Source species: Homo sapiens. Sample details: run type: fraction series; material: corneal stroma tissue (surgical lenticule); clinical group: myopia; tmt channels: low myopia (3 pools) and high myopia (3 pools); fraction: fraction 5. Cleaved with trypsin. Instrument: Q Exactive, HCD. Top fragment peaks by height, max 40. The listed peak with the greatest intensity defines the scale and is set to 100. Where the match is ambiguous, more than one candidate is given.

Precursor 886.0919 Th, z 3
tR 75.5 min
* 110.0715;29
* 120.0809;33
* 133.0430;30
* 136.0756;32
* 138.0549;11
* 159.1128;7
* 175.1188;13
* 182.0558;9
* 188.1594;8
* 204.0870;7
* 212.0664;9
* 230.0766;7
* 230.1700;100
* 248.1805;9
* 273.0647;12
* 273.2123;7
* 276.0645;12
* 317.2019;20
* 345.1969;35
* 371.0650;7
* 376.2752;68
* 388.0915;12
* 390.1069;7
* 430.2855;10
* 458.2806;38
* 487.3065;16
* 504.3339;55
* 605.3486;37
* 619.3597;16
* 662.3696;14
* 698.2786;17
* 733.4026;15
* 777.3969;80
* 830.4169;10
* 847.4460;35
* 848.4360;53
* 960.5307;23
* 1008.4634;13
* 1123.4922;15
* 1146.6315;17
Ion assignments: imm(F) 120.0809; imm(C(cam)) 133.0430; internal DN 230.0766; cleaved tag 230.1700; internal C[Carbamidomethyl]D 276.0645; a(1) 317.2019; b(1) 345.1969; y(1) 376.2752; internal C[Carbamidomethyl]DN 390.1069; a(2) 430.2855; b(2) 458.2806; y(2)-17 487.3065; y(2) 504.3339; b(3) 605.3486; y(3) 619.3597; b(4) 662.3696; y(4) 733.4026; b(5) 777.3969; b(6)-18 830.4169; y(5) 847.4460; b(6) 848.4360; y(6) 960.5307; b(7) 1008.4634; b(8) 1123.4922; y(8) 1146.6315
Proposed sequence: [TMT6plex]-DIFGDAC[Carbamidomethyl]DNC[Carbamidomethyl]LSVLNNDQK[TMT6plex]
Confidence in the match: probable
PTMs: a TMT 6/10/11-plex tag on the N-terminus, carbamidomethylation on C7, carbamidomethylation on C10 and a TMT 6/10/11-plex tag on K19
Molecular formula: C105[13C]8H180N28[15N]2O39S2
Share of listed intensity explained: 80%
Protein match: Thrombospondin-4 (THBS4, P35443)
Protein's organism: Homo sapiens
Neutral mass: 2655.254 Da
Stretches of unproven order: N9-L11, S12-V13